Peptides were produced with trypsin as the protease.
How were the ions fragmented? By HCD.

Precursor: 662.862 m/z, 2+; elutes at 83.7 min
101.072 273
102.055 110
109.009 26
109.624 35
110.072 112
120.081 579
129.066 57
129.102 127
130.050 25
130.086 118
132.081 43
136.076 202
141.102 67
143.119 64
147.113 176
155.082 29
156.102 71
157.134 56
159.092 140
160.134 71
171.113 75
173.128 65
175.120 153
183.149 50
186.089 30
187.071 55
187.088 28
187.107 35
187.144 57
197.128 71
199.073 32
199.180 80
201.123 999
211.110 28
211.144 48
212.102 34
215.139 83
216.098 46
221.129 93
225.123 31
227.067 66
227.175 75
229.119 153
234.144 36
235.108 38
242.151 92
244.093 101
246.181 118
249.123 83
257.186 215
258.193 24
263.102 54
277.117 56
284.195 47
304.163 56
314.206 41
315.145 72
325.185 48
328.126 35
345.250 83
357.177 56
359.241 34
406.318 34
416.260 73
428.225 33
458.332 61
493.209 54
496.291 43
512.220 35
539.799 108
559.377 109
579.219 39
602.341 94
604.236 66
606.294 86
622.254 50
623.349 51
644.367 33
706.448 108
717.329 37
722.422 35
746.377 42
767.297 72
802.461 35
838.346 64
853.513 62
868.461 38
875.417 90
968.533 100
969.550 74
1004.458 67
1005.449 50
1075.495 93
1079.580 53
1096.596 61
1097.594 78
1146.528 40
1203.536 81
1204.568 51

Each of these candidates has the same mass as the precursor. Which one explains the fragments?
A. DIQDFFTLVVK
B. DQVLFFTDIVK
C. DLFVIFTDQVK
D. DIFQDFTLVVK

Chosen: A (DIQDFFTLVVK). Matched fragment ions of the b and y series: 11 for A, 4 for B, 4 for C and 8 for D.

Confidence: very high, 99%
Annotation:
| m/z | ion |
|---|---|
| 201.123 | a2 |
| 120.081 | imm(F) |
| 101.072 | imm(Q) |
| 147.113 | y1 |
| 229.119 | b2 |
| 129.102 | y1-H2O |
| 246.181 | y2 |
| 130.086 | y1-NH3 |
| 559.377 | y5 |
| 706.448 | y6 |
| 539.799 | y9-H2O(2+) |
| 968.533 | y8 |
| 345.250 | y3 |
| 1097.594 | y9 iso1 |
| 853.513 | y7 |
| 1096.596 | y9 |
| 458.332 | y4 |
| 357.177 | b3 |
| 1079.580 | y9-NH3 |
| 314.206 | int. TLV |
| 211.110 | b2-H2O |